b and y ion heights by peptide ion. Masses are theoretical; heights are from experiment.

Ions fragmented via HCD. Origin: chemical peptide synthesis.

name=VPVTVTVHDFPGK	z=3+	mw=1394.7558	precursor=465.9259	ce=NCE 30
m/e | Abund [%] | assignment
147.113 | 32.6 | y1
197.128 | 54.8 | b2
204.134 | 8.2 | y2
296.197 | 3.4 | b3
301.187 | 43.6 | y3
350.674 | 28.6 | y6 2+
397.245 | 5.3 | b4
400.208 | 5.0 | y7 2+
448.255 | 24.3 | y4
450.732 | 28.7 | y8 2+
474.761 | 2.2 | b9 2+
500.267 | 19.9 | y9 2+
550.790 | 100.0 | y10 2+
563.282 | 22.4 | y5
597.361 | 2.5 | b6
600.325 | 44.0 | y11 2+
648.851 | 27.4 | y12 2+
700.341 | 33.9 | y6
799.410 | 16.1 | y7
900.457 | 43.4 | y8
999.526 | 14.0 | y9
1100.573 | 20.7 | y10
1199.642 | 1.8 | y11
//

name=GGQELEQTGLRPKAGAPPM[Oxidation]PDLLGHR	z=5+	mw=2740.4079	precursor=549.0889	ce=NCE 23
m/e | Abund [%] | assignment
115.050 | 23.4 | b2
175.119 | 10.2 | y1
243.109 | 38.5 | b3
298.187 | 12.7 | y5 2+
369.199 | 48.3 | y3
372.151 | 33.2 | b4
383.534 | 4.5 | y10 3+
404.227 | 65.7 | y7 2+
482.283 | 33.5 | y4
485.235 | 22.5 | b5
531.950 | 18.3 | b16 3+
564.301 | 8.9 | b17 3+
574.798 | 16.1 | y10 2+
595.367 | 28.0 | y5
633.684 | 12.8 | y18 3+
645.663 | 16.2 | b19 3+
667.367 | 41.2 | y19 3+
674.346 | 11.8 | y13 2+
710.053 | 13.3 | y20 3+
710.394 | 28.4 | y6
716.357 | 10.3 | b21 3+
807.447 | 100.0 | y7
//

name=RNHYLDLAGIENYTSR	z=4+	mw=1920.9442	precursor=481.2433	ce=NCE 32
m/e | Abund [%] | assignment
175.119 | 8.3 | y1
182.103 | 0.4 | y3 2+
204.609 | 0.6 | b3 2+
262.151 | 18.9 | y2
263.635 | 2.3 | y4 2+
271.151 | 1.2 | b2
286.140 | 6.6 | b4 2+
320.656 | 0.5 | y5 2+
328.507 | 0.1 | b8 3+
342.682 | 5.5 | b5 2+
363.199 | 37.2 | y3
385.177 | 0.3 | y6 2+
400.196 | 100.0 | b6 2+
408.210 | 9.0 | b3
456.738 | 41.8 | b7 2+
492.257 | 26.2 | b8 2+
520.767 | 61.7 | b9 2+
526.262 | 20.0 | y4
571.274 | 4.8 | b4
577.309 | 2.0 | b10 2+
640.305 | 26.0 | y5
641.831 | 2.8 | b11 2+
676.346 | 0.3 | y12 2+
684.358 | 3.2 | b5
698.852 | 0.9 | b12 2+
769.348 | 8.7 | y6
799.385 | 15.4 | b6
882.432 | 0.2 | y7
912.469 | 2.5 | b7
939.453 | 0.3 | y8
983.506 | 2.4 | b8
1040.527 | 16.1 | b9
1153.611 | 0.8 | b10
1282.654 | 0.4 | b11
//

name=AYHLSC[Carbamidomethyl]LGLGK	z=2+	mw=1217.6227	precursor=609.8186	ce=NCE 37
m/e | Abund [%] | assignment
147.113 | 23.2 | y1
204.134 | 76.2 | y2
235.108 | 4.2 | b2
317.218 | 19.6 | y3
366.660 | 1.2 | b6 2+
372.167 | 100.0 | b3
374.240 | 42.2 | y4
485.251 | 14.5 | b4
487.324 | 18.3 | y5
492.768 | 42.7 | y9 2+
572.283 | 7.1 | b5
574.300 | 3.7 | y10 2+
647.354 | 13.2 | y6
732.313 | 7.7 | b6
734.387 | 63.4 | y7
845.397 | 1.8 | b7
847.471 | 46.6 | y8
902.419 | 12.7 | b8
984.530 | 11.5 | y9
//

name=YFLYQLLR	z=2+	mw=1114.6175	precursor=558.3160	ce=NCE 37
m/e | Abund [%] | assignment
175.119 | 25.6 | y1
288.203 | 5.7 | y2
311.139 | 35.2 | b2
346.708 | 0.7 | y5 2+
401.287 | 11.3 | y3
424.223 | 3.2 | b3
529.346 | 27.3 | y4
692.409 | 74.0 | y5
805.493 | 100.0 | y6
952.561 | 21.5 | y7
//

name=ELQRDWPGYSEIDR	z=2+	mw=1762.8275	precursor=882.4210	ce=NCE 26
m/e | Abund [%] | assignment
175.119 | 74.2 | y1
403.230 | 14.3 | y3
527.294 | 10.0 | b4
642.321 | 100.0 | b5
761.358 | 3.5 | y12 2+
817.900 | 57.8 | y13 2+
828.400 | 22.6 | b6
839.389 | 4.3 | y7
936.442 | 46.1 | y8
1122.521 | 91.4 | y9
1145.537 | 4.3 | b9
1237.548 | 4.9 | y10
1361.612 | 10.3 | b11
1589.723 | 29.3 | b13
//

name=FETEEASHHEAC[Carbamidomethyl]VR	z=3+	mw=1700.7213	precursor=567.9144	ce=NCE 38
m/e | Abund [%] | assignment
175.119 | 47.8 | y1
274.187 | 6.1 | y2
277.118 | 40.6 | b2
378.166 | 3.0 | b3
386.182 | 31.2 | y6 2+
434.218 | 11.0 | y3
454.711 | 32.9 | y7 2+
498.227 | 21.2 | y8 2+
505.255 | 41.1 | y4
533.746 | 25.0 | y9 2+
598.267 | 22.9 | y10 2+
634.298 | 66.8 | y5
662.789 | 16.4 | y11 2+
713.312 | 58.4 | y12 2+
771.357 | 100.0 | y6
777.834 | 9.2 | y13 2+
908.416 | 26.2 | y7
995.448 | 22.9 | y8
1066.485 | 12.5 | y9
1195.527 | 6.8 | y10
//

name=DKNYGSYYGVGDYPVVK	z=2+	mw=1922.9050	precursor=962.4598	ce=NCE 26
m/e | Abund [%] | assignment
147.113 | 42.4 | y1
244.129 | 36.2 | b2
246.181 | 73.6 | y2
358.172 | 23.2 | b3
442.302 | 100.0 | y4
521.235 | 26.2 | b4
605.366 | 96.0 | y5
665.289 | 15.8 | b6
777.414 | 37.8 | y7
828.352 | 17.2 | b7
904.946 | 28.7 | y16 2+
933.504 | 75.1 | y9
991.416 | 20.3 | b8
1096.567 | 37.0 | y10
1147.505 | 27.6 | b10
1259.631 | 39.8 | y11
1319.554 | 65.4 | b12
1346.663 | 16.2 | y12
1403.684 | 63.7 | y13
1482.617 | 32.4 | b13
1566.747 | 43.9 | y14
1678.738 | 31.3 | b15
1680.790 | 23.0 | y15
//

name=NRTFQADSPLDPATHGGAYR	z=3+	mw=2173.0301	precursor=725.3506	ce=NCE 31
m/e | Abund [%] | assignment
175.119 | 5.3 | y1
271.151 | 3.2 | b2
324.167 | 3.1 | b5 2+
330.664 | 16.0 | y6 2+
381.188 | 14.6 | y7 2+
416.707 | 4.0 | y8 2+
417.199 | 4.8 | b7 2+
460.715 | 6.2 | b8 2+
465.233 | 100.0 | y9 2+
466.241 | 6.9 | y4
509.241 | 3.4 | b9 2+
519.267 | 3.2 | b4
522.747 | 8.8 | y10 2+
523.262 | 27.6 | y5
565.783 | 2.0 | b10 2+
623.297 | 2.3 | b11 2+
627.815 | 9.1 | y12 2+
647.326 | 8.2 | b5
660.321 | 19.3 | y6
671.331 | 8.9 | y13 2+
671.823 | 5.1 | b12 2+
707.341 | 2.5 | b13 2+
718.363 | 4.6 | b6
757.865 | 1.5 | b14 2+
761.369 | 16.8 | y7
826.395 | 1.8 | b15 2+
832.406 | 9.9 | y8
833.390 | 30.2 | b7
854.906 | 1.9 | b16 2+
920.422 | 31.0 | b8
929.459 | 47.8 | y9
1044.486 | 13.6 | y10
1130.559 | 6.8 | b10
1157.570 | 3.1 | y11
1245.586 | 48.8 | b11
1254.623 | 2.7 | y12
1413.676 | 2.4 | b13
1514.723 | 1.9 | b14
//

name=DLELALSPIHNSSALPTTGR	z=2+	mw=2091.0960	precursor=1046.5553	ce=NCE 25
m/e | Abund [%] | assignment
229.118 | 11.2 | b2
358.161 | 27.8 | b3
471.245 | 27.9 | b4
531.289 | 83.6 | y5
542.282 | 71.8 | b5
655.366 | 30.3 | b6
675.860 | 21.9 | y13 2+
719.376 | 44.8 | y14 2+
742.398 | 29.6 | b7
775.918 | 21.3 | y15 2+
811.436 | 13.9 | y16 2+
867.979 | 32.7 | y17 2+
889.474 | 12.3 | y9
932.500 | 19.5 | y18 2+
989.042 | 24.0 | y19 2+
1003.517 | 35.9 | y10
1089.594 | 12.7 | b10
1140.576 | 31.4 | y11
1350.712 | 100.0 | y13
1437.745 | 77.4 | y14
1550.828 | 13.1 | y15
1561.822 | 38.2 | b15
1621.866 | 21.3 | y16
//

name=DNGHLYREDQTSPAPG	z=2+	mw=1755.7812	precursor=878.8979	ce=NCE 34
m/e | Abund [%] | assignment
173.092 | 100.0 | y2
244.129 | 5.9 | y3
341.182 | 10.3 | y4
424.158 | 14.0 | b4
537.242 | 8.9 | b5
550.741 | 9.1 | b9 2+
614.771 | 11.7 | b10 2+
665.295 | 11.4 | b11 2+
700.305 | 13.8 | b6
708.811 | 14.3 | b12 2+
985.449 | 4.5 | b8
1100.476 | 19.8 | b9
1228.534 | 6.2 | b10
1329.582 | 4.3 | b11
1333.638 | 4.5 | y12
1416.614 | 8.9 | b12
1584.704 | 7.6 | b14
//

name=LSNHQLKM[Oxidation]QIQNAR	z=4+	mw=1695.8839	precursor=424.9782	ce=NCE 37
m/e | Abund [%] | assignment
175.119 | 41.1 | y1
201.123 | 4.0 | b2
246.156 | 18.5 | y2
360.199 | 59.0 | y3
452.225 | 2.7 | b4
484.753 | 2.9 | b8 2+
488.258 | 100.0 | y4
502.769 | 2.3 | y8 2+
580.284 | 26.6 | b5
601.342 | 29.9 | y5
693.368 | 10.7 | b6
729.400 | 21.4 | y6
821.463 | 2.6 | b7
876.436 | 2.2 | y7
//

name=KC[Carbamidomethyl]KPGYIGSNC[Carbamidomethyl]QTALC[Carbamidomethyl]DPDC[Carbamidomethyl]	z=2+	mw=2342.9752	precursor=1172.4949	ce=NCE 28
m/e | Abund [%] | assignment
179.048 | 5.7 | y1
289.133 | 12.3 | b2
294.075 | 11.0 | y2
391.128 | 100.0 | y3
417.228 | 11.2 | b3
506.155 | 23.1 | y4
571.302 | 1.7 | b5
666.186 | 14.0 | y5
734.365 | 10.1 | b6
747.845 | 4.6 | b13 2+
779.270 | 11.5 | y6
783.364 | 9.7 | b14 2+
839.906 | 10.5 | b15 2+
847.449 | 18.1 | b7
850.307 | 3.9 | y7
904.471 | 2.8 | b8
919.921 | 10.3 | b16 2+
951.355 | 2.4 | y8
977.434 | 68.3 | b17 2+
991.503 | 3.0 | b9
1025.961 | 2.1 | b18 2+
1083.474 | 17.8 | b19 2+
1105.546 | 4.1 | b10
1108.447 | 2.4 | y19 2+
1265.577 | 2.8 | b11
1393.635 | 8.1 | b12
1494.683 | 5.2 | b13
1497.540 | 2.4 | y13
1565.720 | 10.3 | b14
1678.804 | 14.9 | b15
1838.835 | 4.0 | b16
1927.762 | 3.4 | y17
1953.862 | 13.6 | b17
//

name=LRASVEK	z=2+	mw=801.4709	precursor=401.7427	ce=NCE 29
m/e | Abund [%] | assignment
147.113 | 60.2 | y1
214.634 | 1.1 | b4 2+
270.192 | 6.4 | b2
276.155 | 11.5 | y2
341.230 | 1.4 | b3
375.224 | 3.0 | y3
428.262 | 25.9 | b4
527.330 | 71.5 | b5
533.293 | 6.1 | y5
656.373 | 100.0 | b6
689.394 | 3.2 | y6
//